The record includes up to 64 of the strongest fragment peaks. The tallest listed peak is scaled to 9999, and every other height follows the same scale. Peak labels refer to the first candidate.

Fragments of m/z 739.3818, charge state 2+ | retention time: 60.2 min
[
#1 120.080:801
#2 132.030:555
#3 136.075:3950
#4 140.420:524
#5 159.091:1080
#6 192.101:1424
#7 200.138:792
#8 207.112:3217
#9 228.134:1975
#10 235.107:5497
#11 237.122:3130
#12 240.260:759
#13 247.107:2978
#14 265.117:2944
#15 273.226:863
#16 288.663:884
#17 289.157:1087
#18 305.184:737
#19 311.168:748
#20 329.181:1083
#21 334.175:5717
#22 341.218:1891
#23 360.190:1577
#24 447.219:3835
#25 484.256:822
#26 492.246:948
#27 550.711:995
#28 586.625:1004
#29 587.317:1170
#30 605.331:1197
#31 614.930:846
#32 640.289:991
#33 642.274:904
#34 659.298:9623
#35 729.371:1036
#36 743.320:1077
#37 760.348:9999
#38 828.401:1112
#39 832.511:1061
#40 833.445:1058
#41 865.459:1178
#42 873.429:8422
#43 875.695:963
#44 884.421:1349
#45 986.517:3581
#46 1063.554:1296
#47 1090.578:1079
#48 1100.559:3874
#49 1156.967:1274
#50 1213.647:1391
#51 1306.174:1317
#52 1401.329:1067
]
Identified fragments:
Y immonium	136.075
IN-CO internal	200.138
IN internal	228.134
a2+	237.122
b2-H2O+	247.107
b2+	265.117
TIN internal	329.181
INL internal	341.218
b3-H2O+	360.190
y4+	447.219
b4+	492.246
b5-H2O+	587.317
b5+	605.331
y6-NH3+	642.274
y6+	659.298
y7-NH3+	743.320
y7+	760.348
y8+	873.429
y9+	986.517
y10+	1100.559
y11+	1213.647
Candidates:
* YTINLITPDNGEK | 99%
Chemical formula: C65H104N16O23
Precursor mass error: +2.0 ppm
Source protein: Metallo-beta-lactamase domain-containing protein (THSYN_06260, A0A2K8UGS1)
Protein positions: 564-576
Protein's organism: Candidatus Thiodictyon

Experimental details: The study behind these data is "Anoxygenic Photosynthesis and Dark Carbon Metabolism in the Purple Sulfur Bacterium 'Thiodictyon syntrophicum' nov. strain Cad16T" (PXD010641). This one is from Candidatus Thiodictyon syntrophicum str. Cad16. Purple sulfur bacterium str. Cad16T cultures were incubated in dialysis bags in the Lake Cadagno chemocline for three months. Samples were taken during day (light) and night (dark) to compare the proteome by label-free quantitative proteomics. Conditions of this sample: strain: Cad16T; genome: GCA_002813775.1; material: cells from in situ dialysis bag culture; medium: autotrophic Pfennig's medium II; setting: Lake Cadagno chemocline, in situ. Protease for the digest: trypsin. How were the spectra acquired? On Q Exactive, using HCD.